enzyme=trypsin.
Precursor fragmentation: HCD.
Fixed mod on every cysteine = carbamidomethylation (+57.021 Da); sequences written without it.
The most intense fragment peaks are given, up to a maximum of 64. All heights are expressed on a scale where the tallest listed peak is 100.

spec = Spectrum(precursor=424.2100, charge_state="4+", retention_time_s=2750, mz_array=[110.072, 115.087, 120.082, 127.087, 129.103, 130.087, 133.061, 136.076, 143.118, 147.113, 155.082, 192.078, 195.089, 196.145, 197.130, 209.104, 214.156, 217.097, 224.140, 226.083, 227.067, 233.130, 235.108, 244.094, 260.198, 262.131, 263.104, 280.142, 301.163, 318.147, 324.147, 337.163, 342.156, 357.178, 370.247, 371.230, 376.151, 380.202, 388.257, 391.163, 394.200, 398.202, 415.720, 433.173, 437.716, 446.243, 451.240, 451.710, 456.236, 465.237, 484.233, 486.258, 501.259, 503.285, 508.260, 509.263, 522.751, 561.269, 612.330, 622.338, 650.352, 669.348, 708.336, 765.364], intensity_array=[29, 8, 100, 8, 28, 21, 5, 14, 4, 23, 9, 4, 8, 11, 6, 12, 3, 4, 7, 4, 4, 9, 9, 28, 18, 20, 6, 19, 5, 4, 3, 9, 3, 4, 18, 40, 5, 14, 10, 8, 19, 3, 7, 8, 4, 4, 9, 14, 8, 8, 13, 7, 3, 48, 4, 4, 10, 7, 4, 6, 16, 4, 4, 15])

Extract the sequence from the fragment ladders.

The neutral mass calculated from the precursor m/z 424.2100 and charge 4+ is 1692.811 Da.

Series: y; read from: C-terminus; start: water plus a proton (19.018):
y1 147.113: +128.095 = K
y2 260.198: +113.085 = L/I
y3 388.257: +128.059 = Q
y4 503.285: +115.028 = D
y5 650.352: +147.067 = F
Beyond the last y ion, up to the whole peptide (MH+): 1043.47 = a gap, left open

b series, reading in from the N-terminus, initial value a proton (1.007):
b ion 280.142: +279.135 = a gap, left open
b ion 337.163: +57.021 = G
b ion 484.233: +147.070 = F
b ion 612.330: +128.097 = K
b ion 669.348: +57.018 = G

The complement of y 650.352 lies 375.13 from b 669.348: a gap, left open

Reading, N- to C-terminus: {279.135}GFKG{375.13}FDQLK (unresolved stretches are given as masses). Each L may be isoleucine.

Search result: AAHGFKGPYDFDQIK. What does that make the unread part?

AAH weighs 279.133, for the gap of 279.135.
PYD weighs 375.143, for the gap of 375.13.
Its calculated mass is 1692.826 Da, and the precursor gives 1692.811.

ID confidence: very likely
Fragment matches: 120.082 is immonium F, 503.285 is y4+, 371.230 is y3-NH3+, 110.072 is immonium H, 244.094 is internal DQ, 129.103 is y1-H2O+, 147.113 is y1+, 130.087 is y1-NH3+, 262.131 is b3-H2O+, 280.142 is b3+, 260.198 is y2+, 370.247 is y3-H2O+, 650.352 is y5+, 136.076 is immonium Y, 484.233 is b5+, 209.104 is internal AH, 388.257 is y3+, 522.751 is b10++, 337.163 is b4+, 235.108 is internal DF-CO, 155.082 is internal GP, 127.087 is internal GP-CO, 195.089 is internal HG, 115.087 is a2+, 433.173 is internal GPYD, 391.163 is internal FDQ, 465.237 is b9++, 456.236 is b9-H2O++, 486.258 is y4-NH3+, 263.104 is internal DF, 376.151 is internal PYD, 669.348 is b7+, 612.330 is b6+, 357.178 is internal DQI, 446.243 is internal KGPY, 318.147 is internal GPY, 342.156 is internal HGF